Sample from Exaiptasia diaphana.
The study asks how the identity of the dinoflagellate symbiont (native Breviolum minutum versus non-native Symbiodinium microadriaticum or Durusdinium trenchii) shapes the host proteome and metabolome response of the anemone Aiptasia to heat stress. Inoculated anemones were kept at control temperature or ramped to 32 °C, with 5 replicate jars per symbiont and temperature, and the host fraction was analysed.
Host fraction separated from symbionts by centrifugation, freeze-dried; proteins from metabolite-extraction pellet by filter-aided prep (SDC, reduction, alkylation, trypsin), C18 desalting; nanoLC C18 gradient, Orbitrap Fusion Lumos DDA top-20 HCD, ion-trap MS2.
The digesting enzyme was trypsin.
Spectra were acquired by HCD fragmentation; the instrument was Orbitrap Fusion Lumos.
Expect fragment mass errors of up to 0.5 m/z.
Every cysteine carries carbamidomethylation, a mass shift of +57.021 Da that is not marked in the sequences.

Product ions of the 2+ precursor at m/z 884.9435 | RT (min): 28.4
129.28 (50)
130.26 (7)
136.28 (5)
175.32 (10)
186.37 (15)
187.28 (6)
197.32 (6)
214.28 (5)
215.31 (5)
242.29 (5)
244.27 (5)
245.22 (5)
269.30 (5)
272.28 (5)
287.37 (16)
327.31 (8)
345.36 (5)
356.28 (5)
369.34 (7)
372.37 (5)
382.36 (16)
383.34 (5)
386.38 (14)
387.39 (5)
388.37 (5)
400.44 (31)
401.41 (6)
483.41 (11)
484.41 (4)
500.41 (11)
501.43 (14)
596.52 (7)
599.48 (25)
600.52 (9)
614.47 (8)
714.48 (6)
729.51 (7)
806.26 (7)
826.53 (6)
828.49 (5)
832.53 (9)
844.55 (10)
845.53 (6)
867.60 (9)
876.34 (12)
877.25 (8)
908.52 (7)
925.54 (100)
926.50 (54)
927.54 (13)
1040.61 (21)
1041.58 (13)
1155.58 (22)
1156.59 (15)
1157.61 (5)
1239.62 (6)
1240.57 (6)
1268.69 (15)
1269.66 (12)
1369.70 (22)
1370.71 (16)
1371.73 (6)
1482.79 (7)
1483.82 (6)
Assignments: y1 (175.32); b3-H2O (269.30); y2-NH3 (272.28); b3 (287.37); y3-NH3 (369.34); a4 (372.37); b4-H2O (382.36); y3 (386.38); y3 isotope (387.39); b4 (400.44); b4 isotope (401.41); b5-H2O (483.41); y4 (500.41); b5 (501.43); b6-H2O (596.52); y5 (599.48); y5 isotope (600.52); b6 (614.47); y6 (714.48); b7 (729.51); y14++ (806.26); b8-H2O (826.53); y7 (828.49); b8 (844.55); b8 isotope (845.53); precursor-H2O++ (876.34); y8-NH3 (908.52); y8 (925.54); y8 isotope (926.50); y9 (1040.61); y9 isotope (1041.58); y10 (1155.58); y10 isotope (1156.59); y11 (1268.69); y12 (1369.70); y12 isotope (1370.71); y13 (1482.79); y13 isotope (1483.82)
Candidates, best first:
* TGKLTLDDPNDVNPNR, probability 99%
Modified residues: none
Theoretical neutral mass: 1767.8751 Da
Matched intensity: 72%
Cleavages seen: 13 of 15
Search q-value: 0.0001
Residues the ladder does not order: T1-G2, P14-N15